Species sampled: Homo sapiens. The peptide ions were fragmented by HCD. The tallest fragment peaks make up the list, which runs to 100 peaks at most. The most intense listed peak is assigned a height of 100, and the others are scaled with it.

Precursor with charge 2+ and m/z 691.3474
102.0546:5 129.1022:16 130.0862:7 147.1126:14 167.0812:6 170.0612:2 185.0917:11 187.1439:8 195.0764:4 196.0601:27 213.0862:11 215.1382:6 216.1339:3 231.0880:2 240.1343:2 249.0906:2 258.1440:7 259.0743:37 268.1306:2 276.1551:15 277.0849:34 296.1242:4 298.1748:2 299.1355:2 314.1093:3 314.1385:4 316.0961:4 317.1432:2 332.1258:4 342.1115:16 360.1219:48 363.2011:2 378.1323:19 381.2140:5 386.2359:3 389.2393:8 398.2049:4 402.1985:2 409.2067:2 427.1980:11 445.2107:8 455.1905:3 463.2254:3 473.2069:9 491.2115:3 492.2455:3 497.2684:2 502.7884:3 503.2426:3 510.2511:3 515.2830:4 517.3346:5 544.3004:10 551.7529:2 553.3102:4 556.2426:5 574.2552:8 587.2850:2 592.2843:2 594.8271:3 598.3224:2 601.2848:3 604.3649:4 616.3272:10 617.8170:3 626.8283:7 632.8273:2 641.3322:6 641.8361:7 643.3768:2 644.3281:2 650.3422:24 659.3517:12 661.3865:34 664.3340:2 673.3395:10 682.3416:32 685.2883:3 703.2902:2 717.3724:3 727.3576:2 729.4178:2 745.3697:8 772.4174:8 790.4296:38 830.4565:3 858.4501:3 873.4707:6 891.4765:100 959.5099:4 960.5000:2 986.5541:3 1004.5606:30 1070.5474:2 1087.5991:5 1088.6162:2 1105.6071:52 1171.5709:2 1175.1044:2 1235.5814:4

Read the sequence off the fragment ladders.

In neutral form, the 2+ precursor at m/z 691.3474 has a mass of 1380.680 Da.

We read the y series from the C-terminus, starting from water plus a proton (19.018):
y1 147.1126: +128.0948 = K
y2 276.1551: +129.0425 = E
y3 389.2393: +113.0842 = L/I
y4 517.3346: +128.0953 = K
y5 604.3649: +87.0303 = S
y6 661.3865: +57.0216 = G
y7 790.4296: +129.0431 = E
y8 891.4765: +101.0469 = T
y9 1004.5606: +113.0841 = L/I
y10 1105.6071: +101.0465 = T
From the last y ion to the intact peptide (MH+): 276.08 = a gap that fits E + M(+15.99) (order open)

The b series goes from the N-terminus, and its starting value is a proton (1.007):
b2 277.0849: +276.0776 = a gap that fits E + M(+15.99) (order open)
b3 378.1323: +101.0474 = T
b4 491.2115: +113.0792 = L/I
b 1235.5814: +744.3699 = a gap, not read here
Delta (MH+ - H2O - last b): 128.10 = K

Reading, N- to C-terminus: [276.0776 Da]TLTEGSKLEK (unresolved stretches are given as masses). Read L as L or I.

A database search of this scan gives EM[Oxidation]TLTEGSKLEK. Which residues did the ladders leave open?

- EM[Oxidation]: calculated 276.078, observed 276.0776
Total: 1380.681 Da calculated, 1380.680 Da from the precursor.

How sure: very high
Peak identities:
- a1, 102.0546
- y1-H2O, 129.1022
- y1-NH3, 130.0862
- y1, 147.1126
- int. TL-CO, 187.1439
- b2-CH4SO, 213.0862
- int. TL, 215.1382
- int. SK, 216.1339
- a2, 249.0906
- y2-H2O, 258.1440
- b2-H2O, 259.0743
- y2, 276.1551
- b2, 277.0849
- b3-H2O, 360.1219
- b3, 378.1323
- y3, 389.2393
- int. EGSK, 402.1985
- b4-H2O, 473.2069
- b4, 491.2115
- y9^2, 502.7884
- y4, 517.3346
- y10-H2O^2, 544.3004
- y10^2, 553.3102
- b5-H2O, 574.2552
- y11-CH4SO^2, 594.8271
- y5, 604.3649
- y11-H2O^2, 617.8170
- y11^2, 626.8283
- y6-H2O, 643.3768
- precursor-CH4SO^2, 659.3517
- y6, 661.3865
- precursor-H2O^2, 682.3416
- b6-H2O, 703.2902
- y7-H2O, 772.4174
- y7, 790.4296
- y8-H2O, 873.4707
- y8, 891.4765
- y9-H2O, 986.5541
- y9, 1004.5606
- y10-H2O, 1087.5991
- y10, 1105.6071
- b11, 1235.5814